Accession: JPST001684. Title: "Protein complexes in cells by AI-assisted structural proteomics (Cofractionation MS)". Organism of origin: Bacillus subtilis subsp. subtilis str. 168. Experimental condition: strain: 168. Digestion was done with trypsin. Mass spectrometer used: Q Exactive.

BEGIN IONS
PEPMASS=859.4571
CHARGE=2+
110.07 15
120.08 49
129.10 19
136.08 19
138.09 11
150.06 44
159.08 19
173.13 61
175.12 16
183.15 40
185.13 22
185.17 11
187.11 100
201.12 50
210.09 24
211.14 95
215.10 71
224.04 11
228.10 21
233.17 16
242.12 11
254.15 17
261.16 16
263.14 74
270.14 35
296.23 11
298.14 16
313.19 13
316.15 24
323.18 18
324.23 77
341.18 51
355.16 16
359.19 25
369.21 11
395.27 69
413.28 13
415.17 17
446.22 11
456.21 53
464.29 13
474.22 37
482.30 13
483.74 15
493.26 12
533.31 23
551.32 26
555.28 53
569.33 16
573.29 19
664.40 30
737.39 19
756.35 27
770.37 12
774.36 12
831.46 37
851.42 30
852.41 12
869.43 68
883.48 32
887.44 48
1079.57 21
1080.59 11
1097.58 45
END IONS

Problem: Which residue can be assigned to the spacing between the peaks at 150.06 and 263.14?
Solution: The observed gap, 113.08, agrees with the residue mass of leucine or isoleucine (L/I), 113.08.

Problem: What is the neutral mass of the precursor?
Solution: Multiplying (m/z − 1.00728) by 2 gives a neutral mass of 1716.900 Da.

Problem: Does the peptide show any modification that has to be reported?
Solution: No.

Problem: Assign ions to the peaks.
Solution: a2 = 187.11; int IPL = 324.23; y2 = 263.14; b2 = 215.10; int PLIA = 395.27; b9-H2O = 869.43; b6-H2O = 555.28; b5-H2O = 456.21; b9 = 887.44; b11 = 1097.58; y1 = 150.06; b5 = 474.22; y8 = 831.46; b8-H2O = 756.35; int VTGT = 359.19; b3 = 316.15; b11-H2O = 1079.57; b6 = 573.29; b3-H2O = 298.14; int PLIASS = 569.33; b4-H2O = 355.16; int PLIAS = 482.30; b8 = 774.36; a5 = 446.22

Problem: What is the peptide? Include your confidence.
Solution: DVTGTVNSIPLIASSIM
Confidence in the match: secure

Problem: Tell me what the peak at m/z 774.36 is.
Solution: The m/z 774.36 peak is b8, meaning the first 8 residues (DVTGTVNS), charge 1+.

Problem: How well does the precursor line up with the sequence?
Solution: +1.7 ppm, based on a calculated m/z of 859.4557.

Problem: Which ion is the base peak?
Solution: The ion observed at m/z 187.11 is a2. It represents the first 2 residues (DV), charge 1+, minus CO.